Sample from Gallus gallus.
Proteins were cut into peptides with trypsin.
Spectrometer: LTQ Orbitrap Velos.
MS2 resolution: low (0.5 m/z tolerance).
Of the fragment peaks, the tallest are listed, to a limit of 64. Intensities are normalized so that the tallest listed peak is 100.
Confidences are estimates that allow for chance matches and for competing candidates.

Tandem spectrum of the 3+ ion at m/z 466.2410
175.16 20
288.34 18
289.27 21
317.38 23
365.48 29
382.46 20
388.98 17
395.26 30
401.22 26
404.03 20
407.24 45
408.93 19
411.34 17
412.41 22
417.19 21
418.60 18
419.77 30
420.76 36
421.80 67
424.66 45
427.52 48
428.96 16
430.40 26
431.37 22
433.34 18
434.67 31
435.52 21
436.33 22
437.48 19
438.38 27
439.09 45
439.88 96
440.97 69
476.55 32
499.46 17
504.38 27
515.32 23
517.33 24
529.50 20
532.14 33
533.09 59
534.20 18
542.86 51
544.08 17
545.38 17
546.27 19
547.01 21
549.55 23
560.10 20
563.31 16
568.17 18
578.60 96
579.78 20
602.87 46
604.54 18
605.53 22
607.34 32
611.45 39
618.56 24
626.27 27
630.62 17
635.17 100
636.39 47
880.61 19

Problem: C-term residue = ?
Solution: R, that is, arginine.

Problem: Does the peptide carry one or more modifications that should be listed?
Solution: Yes, specifically oxidation on M3.

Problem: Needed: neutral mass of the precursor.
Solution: 1395.701 Da, which is the difference m/z − 1.00728 multiplied by 3.

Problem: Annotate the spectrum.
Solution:
mz,ion
635.17,y11++
578.60,y10++
407.24,y3
611.45,y5
517.33,b4
175.16,y1
546.27,b10++

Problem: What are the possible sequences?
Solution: KLM[Oxidation]KDGPFGTMR 98%